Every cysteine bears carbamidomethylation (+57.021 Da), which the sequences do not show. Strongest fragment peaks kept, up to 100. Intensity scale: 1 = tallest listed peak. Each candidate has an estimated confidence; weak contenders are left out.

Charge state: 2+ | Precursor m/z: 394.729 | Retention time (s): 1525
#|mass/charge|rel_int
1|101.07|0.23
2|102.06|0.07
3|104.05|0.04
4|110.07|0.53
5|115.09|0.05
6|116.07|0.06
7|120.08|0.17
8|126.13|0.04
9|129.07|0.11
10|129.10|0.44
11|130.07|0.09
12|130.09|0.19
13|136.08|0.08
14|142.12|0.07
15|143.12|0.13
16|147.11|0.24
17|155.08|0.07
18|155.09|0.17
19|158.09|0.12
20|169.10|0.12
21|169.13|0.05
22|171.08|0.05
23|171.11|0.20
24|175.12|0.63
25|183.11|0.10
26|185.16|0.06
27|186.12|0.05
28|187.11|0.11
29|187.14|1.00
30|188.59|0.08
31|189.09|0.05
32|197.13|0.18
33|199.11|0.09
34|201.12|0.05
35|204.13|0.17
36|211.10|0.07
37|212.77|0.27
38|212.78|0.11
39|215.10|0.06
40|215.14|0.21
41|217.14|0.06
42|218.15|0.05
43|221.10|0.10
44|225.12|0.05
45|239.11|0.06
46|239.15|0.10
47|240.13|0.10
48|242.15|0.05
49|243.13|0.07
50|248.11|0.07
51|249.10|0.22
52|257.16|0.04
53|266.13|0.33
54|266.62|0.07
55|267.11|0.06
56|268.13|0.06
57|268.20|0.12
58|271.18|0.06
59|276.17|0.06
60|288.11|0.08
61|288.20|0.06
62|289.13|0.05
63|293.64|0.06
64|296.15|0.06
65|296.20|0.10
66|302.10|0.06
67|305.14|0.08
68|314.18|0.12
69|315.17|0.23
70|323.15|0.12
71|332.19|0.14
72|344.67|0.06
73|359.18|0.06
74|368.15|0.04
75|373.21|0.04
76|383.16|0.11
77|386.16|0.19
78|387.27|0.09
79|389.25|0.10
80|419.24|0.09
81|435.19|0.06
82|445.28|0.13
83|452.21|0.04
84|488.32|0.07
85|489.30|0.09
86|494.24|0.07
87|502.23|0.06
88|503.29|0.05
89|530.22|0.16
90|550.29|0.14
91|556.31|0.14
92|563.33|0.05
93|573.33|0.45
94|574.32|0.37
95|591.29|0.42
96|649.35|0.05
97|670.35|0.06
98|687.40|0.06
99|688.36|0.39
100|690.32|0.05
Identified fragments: 101.07 is Imm-Q; 102.06 is Imm-E; 129.10 is y1-H2O; 130.09 is y1-NH3; 147.11 is y1; 186.12 is y2-H2O; 187.11 is y2-NH3; 187.14 is a2; 197.13 is b2-H2O; 204.13 is y2; 215.14 is b2; 314.18 is y3-H2O; 315.17 is y3-NH3; 332.19 is y3; 445.28 is y4; 556.31 is y5-H2O; 574.32 is y5; 687.40 is y6
Best candidate: TLEIQGK 99%
Modifications: none
Intensity explained: 31%
Organism: Homo sapiens
Neutral mass: 787.443 Da
Order taken from the database: none

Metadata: The sample: material: SDS-PAGE gel band of immunoprecipitate; treatment: immunoprecipitation with monoclonal antibody; extract: antibody pull-down, in-gel digest. The protein sample was treated with trypsin for digestion. The data were collected using HCD fragmentation.